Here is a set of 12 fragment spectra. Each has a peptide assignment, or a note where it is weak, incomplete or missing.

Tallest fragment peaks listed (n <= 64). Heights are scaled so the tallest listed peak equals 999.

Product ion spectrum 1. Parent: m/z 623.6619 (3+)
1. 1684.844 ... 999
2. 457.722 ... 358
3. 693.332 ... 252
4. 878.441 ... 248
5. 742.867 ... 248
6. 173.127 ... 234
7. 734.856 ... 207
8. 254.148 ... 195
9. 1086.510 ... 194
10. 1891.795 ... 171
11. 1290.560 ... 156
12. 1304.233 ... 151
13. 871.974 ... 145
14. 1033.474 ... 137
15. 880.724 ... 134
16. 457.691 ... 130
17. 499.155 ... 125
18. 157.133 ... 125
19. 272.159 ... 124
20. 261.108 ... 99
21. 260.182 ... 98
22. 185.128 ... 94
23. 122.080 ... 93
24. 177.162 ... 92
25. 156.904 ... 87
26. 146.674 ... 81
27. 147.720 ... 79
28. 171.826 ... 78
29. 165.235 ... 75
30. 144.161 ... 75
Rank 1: IASLVADIFANTAVAENK + a sodium ion in place of a proton (+21.982 Da) (site open), 40%
Ions assigned: a2 = 157.13, b2 = 185.13, b3-H2O = 254.15, b3 = 272.16, y13(2+) = 693.33, y14(2+) = 742.87, y17(2+) = 878.44, y10 = 1086.51, y16 = 1684.84

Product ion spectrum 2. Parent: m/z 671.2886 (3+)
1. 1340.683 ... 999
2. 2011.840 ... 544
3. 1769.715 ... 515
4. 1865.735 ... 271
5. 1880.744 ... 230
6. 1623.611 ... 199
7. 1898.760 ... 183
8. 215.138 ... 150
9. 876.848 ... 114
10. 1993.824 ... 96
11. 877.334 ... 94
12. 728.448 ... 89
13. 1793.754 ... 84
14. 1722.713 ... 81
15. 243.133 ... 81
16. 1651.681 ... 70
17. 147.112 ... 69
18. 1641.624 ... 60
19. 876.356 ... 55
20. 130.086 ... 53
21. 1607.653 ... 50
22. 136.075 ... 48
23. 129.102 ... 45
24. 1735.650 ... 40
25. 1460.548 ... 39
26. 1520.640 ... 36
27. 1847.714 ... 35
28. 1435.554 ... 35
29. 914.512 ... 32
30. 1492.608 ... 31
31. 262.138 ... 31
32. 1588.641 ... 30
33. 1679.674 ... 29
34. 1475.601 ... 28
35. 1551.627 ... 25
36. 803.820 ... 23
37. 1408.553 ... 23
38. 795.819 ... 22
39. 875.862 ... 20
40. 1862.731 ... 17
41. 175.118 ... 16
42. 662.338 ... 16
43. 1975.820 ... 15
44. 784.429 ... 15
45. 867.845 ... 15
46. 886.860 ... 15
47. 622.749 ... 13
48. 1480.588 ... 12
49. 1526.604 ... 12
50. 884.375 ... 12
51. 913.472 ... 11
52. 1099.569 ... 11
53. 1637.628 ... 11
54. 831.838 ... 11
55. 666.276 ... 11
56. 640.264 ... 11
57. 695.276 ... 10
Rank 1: no peptide assigned

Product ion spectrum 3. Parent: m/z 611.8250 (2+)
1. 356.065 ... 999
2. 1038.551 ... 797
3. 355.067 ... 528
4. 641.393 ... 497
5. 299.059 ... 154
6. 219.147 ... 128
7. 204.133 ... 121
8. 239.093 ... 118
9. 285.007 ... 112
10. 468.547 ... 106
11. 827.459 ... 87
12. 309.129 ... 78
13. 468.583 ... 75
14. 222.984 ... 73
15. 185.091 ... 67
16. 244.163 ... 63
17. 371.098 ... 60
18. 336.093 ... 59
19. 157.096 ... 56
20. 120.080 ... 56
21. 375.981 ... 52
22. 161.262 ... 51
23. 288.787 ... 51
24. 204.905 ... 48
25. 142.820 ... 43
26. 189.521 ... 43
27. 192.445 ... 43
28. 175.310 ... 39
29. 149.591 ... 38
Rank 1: PSPNGEPVAGLGK, 80%
Ions assigned: a2 = 157.10, b2 = 185.09, y2 = 204.13, y7 = 641.39, y9 = 827.46, y11 = 1038.55

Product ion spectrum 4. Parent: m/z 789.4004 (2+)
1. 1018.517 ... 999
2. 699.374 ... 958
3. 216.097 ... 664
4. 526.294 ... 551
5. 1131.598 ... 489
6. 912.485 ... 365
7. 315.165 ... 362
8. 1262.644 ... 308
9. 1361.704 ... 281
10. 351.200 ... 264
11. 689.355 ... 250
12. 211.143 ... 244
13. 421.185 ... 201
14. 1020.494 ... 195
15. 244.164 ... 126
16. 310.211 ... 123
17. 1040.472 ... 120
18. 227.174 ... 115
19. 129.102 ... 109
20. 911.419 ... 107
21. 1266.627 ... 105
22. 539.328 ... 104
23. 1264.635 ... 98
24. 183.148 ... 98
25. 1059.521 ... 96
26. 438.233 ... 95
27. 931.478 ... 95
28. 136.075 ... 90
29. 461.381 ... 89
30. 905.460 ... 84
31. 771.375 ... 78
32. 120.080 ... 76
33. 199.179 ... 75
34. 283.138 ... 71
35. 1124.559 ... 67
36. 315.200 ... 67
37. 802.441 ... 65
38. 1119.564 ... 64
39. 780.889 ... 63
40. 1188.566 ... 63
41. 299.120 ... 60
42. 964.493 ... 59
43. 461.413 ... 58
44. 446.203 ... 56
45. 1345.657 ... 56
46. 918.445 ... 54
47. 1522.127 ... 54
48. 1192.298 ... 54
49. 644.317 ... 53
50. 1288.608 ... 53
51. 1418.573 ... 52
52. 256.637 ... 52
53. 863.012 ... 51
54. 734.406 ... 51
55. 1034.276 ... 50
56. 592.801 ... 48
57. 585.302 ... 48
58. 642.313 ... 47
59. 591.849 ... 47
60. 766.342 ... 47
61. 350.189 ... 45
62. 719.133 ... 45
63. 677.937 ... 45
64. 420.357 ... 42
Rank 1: SQVMLSEIYPGGAPK selected as M+1, 90%
Ions assigned: y1-H2O = 129.10, Imm-Y = 136.08, b2 = 216.10, y2 = 244.16, internal PGGA = 283.14, b3 = 315.17, y3 = 315.20, b4 = 446.20, y6 = 526.29, y7 = 689.36, y8 = 802.44, y9 = 931.48, y10 = 1018.52, y11 = 1131.60, y12 = 1262.64, y13 = 1361.70

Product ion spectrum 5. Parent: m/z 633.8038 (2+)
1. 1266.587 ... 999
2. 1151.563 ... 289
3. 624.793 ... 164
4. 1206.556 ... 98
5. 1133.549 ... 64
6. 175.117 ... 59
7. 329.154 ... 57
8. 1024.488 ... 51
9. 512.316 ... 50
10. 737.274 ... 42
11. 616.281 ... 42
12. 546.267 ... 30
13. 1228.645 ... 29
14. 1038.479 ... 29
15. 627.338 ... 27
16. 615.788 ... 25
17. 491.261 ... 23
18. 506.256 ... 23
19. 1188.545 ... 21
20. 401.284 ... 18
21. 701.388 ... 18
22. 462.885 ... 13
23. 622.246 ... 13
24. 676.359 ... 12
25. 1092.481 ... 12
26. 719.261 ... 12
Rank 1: DLAVEGNEIIR, carrying a calcium ion in place of two protons (+37.947 Da) at an undetermined site, 90%
Ions assigned: y1 = 175.12, y3 = 401.28, y4-H2O = 512.32, precursor-H2O(2+) = 624.79, y5-NH3 = 627.34, y6 = 701.39, b7-H2O = 719.26, b7 = 737.27, y9 = 1038.48, b10 = 1092.48, y10-H2O = 1133.55, y10 = 1151.56, precursor = 1266.59

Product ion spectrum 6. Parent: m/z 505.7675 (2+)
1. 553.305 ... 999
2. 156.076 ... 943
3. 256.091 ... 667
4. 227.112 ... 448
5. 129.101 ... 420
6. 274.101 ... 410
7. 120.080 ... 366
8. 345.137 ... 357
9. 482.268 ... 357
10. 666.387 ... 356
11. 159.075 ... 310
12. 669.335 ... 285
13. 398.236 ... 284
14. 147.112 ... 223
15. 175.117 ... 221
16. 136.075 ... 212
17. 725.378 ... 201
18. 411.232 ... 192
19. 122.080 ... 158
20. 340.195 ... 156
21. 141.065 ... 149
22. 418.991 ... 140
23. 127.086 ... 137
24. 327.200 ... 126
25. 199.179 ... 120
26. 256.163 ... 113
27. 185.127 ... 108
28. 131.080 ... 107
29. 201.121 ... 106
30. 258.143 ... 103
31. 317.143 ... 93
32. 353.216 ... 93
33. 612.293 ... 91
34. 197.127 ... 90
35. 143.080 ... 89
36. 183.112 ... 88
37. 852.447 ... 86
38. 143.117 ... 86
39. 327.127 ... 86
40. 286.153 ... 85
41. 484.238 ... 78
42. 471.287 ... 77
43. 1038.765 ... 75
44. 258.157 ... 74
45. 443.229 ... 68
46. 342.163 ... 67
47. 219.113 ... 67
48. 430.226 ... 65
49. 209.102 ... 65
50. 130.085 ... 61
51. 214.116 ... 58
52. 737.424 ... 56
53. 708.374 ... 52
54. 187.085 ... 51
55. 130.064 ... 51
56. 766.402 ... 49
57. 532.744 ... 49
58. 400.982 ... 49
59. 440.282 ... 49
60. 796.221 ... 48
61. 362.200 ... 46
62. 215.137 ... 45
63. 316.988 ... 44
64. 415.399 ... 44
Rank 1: GTDALAAALAH, 99%
Ions assigned: a2 = 131.08, b2-H2O = 141.07, internal AA = 143.08, y1 = 156.08, b2 = 159.08, internal AL = 185.13, y2-H2O = 209.10, internal AAA = 214.12, y2 = 227.11, b3-H2O = 256.09, internal ALA = 256.16, b3 = 274.10, a4 = 317.14, b4-H2O = 327.13, internal ALAA = 327.20, y3 = 340.20, b4 = 345.14, y4 = 411.23, y5 = 482.27, y6 = 553.31, y7 = 666.39, y8 = 737.42, b9-H2O = 766.40, y9 = 852.45

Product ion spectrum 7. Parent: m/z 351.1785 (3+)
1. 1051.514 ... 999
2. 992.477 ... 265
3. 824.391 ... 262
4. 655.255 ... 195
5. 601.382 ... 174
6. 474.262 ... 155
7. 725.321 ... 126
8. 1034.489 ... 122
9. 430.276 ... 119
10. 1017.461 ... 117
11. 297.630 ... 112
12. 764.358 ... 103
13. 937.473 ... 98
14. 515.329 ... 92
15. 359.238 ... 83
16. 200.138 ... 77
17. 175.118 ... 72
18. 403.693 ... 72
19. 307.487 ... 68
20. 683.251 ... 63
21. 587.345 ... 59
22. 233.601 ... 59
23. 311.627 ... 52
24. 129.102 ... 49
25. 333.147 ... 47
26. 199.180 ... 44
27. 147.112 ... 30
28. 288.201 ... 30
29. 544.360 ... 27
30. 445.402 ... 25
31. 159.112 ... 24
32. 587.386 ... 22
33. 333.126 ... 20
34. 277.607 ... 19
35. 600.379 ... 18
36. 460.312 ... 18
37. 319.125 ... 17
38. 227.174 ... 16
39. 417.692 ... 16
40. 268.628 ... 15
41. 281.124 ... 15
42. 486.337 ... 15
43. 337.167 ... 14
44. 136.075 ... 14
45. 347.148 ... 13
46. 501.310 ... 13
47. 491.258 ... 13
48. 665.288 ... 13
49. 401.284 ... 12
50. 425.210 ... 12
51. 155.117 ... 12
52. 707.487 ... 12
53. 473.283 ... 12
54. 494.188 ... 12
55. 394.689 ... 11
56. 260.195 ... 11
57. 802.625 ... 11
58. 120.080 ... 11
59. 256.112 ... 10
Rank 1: NIVEQAAIR with a calcium ion in place of two protons (+37.947 Da); the site is not settled, 90%
Ions assigned: y1 = 175.12, a2 = 200.14, y2 = 288.20, y3 = 359.24, y7-H2O(2+) = 403.69, y4 = 430.28, b4 = 494.19, y6 = 725.32, y7 = 824.39, y8 = 937.47, precursor = 1051.51

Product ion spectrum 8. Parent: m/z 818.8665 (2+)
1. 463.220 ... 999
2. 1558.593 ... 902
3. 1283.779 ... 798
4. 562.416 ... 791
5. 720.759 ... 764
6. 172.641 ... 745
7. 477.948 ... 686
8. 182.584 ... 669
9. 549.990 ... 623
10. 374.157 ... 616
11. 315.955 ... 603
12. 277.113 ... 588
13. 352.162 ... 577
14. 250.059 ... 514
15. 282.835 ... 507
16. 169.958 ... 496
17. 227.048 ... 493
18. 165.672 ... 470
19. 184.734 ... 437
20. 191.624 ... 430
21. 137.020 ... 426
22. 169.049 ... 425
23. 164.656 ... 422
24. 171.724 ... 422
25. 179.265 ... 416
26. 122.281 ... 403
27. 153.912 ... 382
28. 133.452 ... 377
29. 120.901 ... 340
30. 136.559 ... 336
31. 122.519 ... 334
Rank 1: FLDSYTSDPFSSGGR selected as M+1, 50%
Ions assigned: b4 = 463.22

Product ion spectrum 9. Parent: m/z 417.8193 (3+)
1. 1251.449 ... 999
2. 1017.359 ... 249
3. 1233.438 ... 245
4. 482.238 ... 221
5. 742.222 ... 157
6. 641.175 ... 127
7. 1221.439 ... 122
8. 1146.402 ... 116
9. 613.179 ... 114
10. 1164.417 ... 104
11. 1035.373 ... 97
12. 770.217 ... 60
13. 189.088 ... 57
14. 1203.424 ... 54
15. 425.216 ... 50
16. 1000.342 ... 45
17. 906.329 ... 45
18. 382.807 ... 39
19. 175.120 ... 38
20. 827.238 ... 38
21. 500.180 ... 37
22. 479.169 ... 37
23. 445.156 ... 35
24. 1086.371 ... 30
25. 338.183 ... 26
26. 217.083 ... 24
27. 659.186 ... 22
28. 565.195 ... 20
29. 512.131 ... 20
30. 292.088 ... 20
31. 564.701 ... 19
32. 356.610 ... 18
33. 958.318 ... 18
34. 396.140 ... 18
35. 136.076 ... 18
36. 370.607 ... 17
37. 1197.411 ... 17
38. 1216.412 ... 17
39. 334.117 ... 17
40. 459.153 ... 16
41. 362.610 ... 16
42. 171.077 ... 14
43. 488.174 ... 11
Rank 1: SEEQEEGSYR, carrying a calcium ion in place of two protons (+37.947 Da) at an undetermined site, 90%
Ions assigned: Imm-Y = 136.08, y1 = 175.12, a2 = 189.09, b2 = 217.08, y2 = 338.18, y3 = 425.22, y4 = 482.24, b4 = 512.13, a5 = 613.18, b5 = 641.18, a6 = 742.22, b6 = 770.22, b7 = 827.24, y8-H2O = 1017.36, y8 = 1035.37, y9-H2O = 1146.40, y9 = 1164.42, precursor = 1251.45

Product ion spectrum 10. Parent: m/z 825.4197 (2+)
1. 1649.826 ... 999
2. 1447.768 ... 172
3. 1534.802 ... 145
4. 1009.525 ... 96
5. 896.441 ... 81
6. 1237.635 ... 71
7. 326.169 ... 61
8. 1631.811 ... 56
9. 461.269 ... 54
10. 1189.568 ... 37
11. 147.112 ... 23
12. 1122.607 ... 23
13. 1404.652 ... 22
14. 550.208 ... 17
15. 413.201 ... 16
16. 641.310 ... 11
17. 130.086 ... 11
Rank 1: DSPLDIIAINDTGGVK with a sodium ion in place of a proton (+21.982 Da) (unlocalised), 90%
Ions assigned: y1-NH3 = 130.09, y1 = 147.11, internal PLD = 326.17, b4 = 413.20, y5 = 461.27, b6 = 641.31, y9 = 896.44, y10 = 1009.53, y11 = 1122.61, b11 = 1189.57, y12 = 1237.64, b14 = 1404.65, y14 = 1447.77, y15 = 1534.80, precursor = 1649.83

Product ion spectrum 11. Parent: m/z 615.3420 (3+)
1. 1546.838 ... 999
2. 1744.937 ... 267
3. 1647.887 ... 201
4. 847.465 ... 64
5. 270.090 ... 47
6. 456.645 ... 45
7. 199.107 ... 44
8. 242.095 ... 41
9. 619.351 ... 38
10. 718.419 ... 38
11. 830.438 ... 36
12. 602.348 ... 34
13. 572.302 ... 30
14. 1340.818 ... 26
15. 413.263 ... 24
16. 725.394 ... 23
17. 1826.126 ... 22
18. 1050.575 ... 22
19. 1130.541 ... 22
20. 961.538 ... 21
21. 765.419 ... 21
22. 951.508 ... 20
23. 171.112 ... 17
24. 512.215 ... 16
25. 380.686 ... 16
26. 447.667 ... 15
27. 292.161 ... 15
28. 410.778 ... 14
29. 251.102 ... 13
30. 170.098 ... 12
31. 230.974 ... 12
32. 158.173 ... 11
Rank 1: VPTPNVSVVDLVINVEK with a sodium ion in place of a proton (+21.982 Da); the site is not settled, 40%
Ions assigned: internal PT-CO = 171.11, internal PT = 199.11, y5 = 602.35, y13(2+) = 725.39, y8 = 951.51, y9 = 1050.58, y14 = 1546.84, y15 = 1647.89, y16 = 1744.94

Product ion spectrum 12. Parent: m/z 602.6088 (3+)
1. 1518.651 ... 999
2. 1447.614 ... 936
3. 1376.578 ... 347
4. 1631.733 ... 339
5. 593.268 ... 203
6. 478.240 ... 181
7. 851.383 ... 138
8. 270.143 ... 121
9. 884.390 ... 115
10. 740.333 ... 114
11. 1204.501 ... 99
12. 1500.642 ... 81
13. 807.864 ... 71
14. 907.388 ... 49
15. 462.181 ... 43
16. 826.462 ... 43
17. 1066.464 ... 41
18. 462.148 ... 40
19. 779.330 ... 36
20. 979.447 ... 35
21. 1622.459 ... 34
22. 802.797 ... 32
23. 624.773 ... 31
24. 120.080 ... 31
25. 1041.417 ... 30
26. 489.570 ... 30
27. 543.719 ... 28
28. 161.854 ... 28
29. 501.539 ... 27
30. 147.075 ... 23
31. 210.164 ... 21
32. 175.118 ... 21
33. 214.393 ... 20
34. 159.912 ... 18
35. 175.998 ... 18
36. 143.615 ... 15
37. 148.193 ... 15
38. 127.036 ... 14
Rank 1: SSLAAEQAAAGSFDTAMR with a sodium ion in place of a proton (+21.982 Da) (unlocalised), 90%
Ions assigned: Imm-F = 120.08, a2 = 147.08, y1 = 175.12, b3-H2O = 270.14, y4 = 478.24, y5 = 593.27, y6 = 740.33, y16-NH3(2+) = 807.86, b9 = 851.38, y8 = 884.39, b11 = 979.45, b12 = 1066.46, y13 = 1376.58, y14 = 1447.61, b16 = 1500.64, y15 = 1518.65, y16 = 1631.73

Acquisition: The sample originates from Arabidopsis thaliana. Co-immunoprecipitation with anti-YFP beads coupled to shotgun proteomics was used to identify proteins bound to the plastid protein MKIP1 in Arabidopsis lines expressing MKIP1-YFP, with untransformed wild-type (Col-0) plants as controls. Three independent experiments with multiple replicate plants were analysed separately. The enzyme used for digestion was trypsin. Mass spectrometer used: Q Exactive. These are deconvoluted peaks, so an ion of higher charge, the precursor included, can appear at its 1+ m/z.